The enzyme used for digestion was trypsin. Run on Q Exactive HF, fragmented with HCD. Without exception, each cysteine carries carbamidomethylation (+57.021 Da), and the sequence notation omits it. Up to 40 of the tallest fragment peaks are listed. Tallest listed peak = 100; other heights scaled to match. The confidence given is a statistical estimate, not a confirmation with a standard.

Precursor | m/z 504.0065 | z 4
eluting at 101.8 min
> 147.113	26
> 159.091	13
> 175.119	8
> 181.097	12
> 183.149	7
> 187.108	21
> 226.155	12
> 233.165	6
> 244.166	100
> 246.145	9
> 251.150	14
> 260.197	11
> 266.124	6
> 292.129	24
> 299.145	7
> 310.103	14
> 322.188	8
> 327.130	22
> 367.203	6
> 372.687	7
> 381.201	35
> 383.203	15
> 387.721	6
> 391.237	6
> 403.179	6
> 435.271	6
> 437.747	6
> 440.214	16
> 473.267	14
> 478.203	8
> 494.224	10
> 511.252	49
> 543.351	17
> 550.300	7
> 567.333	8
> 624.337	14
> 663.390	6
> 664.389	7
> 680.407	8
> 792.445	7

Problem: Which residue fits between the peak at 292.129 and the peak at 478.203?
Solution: Gap of 186.074 observed, consistent with residue mass 186.079 for tryptophan (W).

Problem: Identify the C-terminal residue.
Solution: Residue: lysine (K).

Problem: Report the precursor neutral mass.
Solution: A neutral mass of 2011.997 Da follows from (m/z − 1.00728) × 4.

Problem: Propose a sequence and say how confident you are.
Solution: YQWFSDQIAGHHPSVIK
P(correct): 99%

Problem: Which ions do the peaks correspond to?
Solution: y1 147.113; imm(W) 159.091; y2 260.197; internal AGH 266.124; b2 292.129; y8++ 437.747; y9++ 473.267; b3 478.203; y5 543.351; y6 680.407